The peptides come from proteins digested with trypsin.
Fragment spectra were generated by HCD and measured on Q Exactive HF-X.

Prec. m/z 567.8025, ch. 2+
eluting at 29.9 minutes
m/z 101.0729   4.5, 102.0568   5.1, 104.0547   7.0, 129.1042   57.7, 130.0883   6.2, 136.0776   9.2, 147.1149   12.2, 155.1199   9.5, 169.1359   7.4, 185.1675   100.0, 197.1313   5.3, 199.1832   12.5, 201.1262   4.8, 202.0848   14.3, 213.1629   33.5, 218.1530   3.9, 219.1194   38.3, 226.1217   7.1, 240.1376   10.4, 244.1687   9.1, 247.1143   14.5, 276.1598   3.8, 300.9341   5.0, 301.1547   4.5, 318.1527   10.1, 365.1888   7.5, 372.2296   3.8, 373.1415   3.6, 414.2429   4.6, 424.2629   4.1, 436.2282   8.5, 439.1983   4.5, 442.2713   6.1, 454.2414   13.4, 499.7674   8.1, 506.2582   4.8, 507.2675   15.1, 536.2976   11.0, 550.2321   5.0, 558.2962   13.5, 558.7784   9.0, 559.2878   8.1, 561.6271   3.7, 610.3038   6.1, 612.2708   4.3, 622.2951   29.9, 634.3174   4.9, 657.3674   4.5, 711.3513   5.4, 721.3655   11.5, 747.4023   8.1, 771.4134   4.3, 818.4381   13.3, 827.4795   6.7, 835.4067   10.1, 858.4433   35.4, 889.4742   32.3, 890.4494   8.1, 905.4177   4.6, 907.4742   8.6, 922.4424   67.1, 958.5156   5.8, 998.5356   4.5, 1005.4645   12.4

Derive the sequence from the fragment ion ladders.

The uncharged mass of the precursor at m/z 567.8025 (2+) is 1133.590 Da.

y fragments, read from the C-terminus, starting with one water and one proton (19.018):
y1 147.1149: +128.0971 = K
y2 218.1530: +71.0381 = A
y3 365.1888: +147.0358 = M(+15.99)
y4 436.2282: +71.0394 = A
y5 507.2675: +71.0393 = A
y6 622.2951: +115.0276 = D
y7 721.3655: +99.0704 = V
y8 835.4067: +114.0412 = N
y9 922.4424: +87.0357 = S
Step from the last y ion to MH+: 212.16 = possibly L/I + V

b series, read from the N-terminus, beginning at a proton (1.007):
b2 213.1629: +212.1556 = possibly L/I + V
b4 414.2429: +201.0800 = possibly N + S

Sequence with mass gaps: {212.1556}SNVDAAM(ox)AK.

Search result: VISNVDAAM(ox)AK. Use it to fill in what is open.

212.1556: VI, 212.152 by calculation
Its calculated mass is 1133.575 Da, and the precursor gives 1133.590.

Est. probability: 99%
Peaks accounted for:
104.0547	imm. M
129.1042	y1-H2O+
130.0883	y1-NH3+
147.1149	y1+
185.1675	a2+
201.1262	y2-NH3+
202.0848	internal SN
213.1629	b2+
218.1530	y2+
301.1547	internal SNV
365.1888	y3+
372.2296	y4-CH4SO+
414.2429	b4+
436.2282	y4+
507.2675	y5+
558.2962	y6-CH4SO+
559.2878	p-NH3++
622.2951	y6+
657.3674	y7-CH4SO+
721.3655	y7+
771.4134	y8-CH4SO+
835.4067	y8+
858.4433	y9-CH4SO+
905.4177	y9-NH3+
922.4424	y9+
Likely co-fragmented peptide: M(ox)VAAIQTEEK, charge 2, m/z 568.29; its peaks: b2+ 247.1143, y2+ 276.1598, b3+ 318.1527, y5+ 634.3174, y6+ 747.4023, y7+ 818.4381, y8+ 889.4742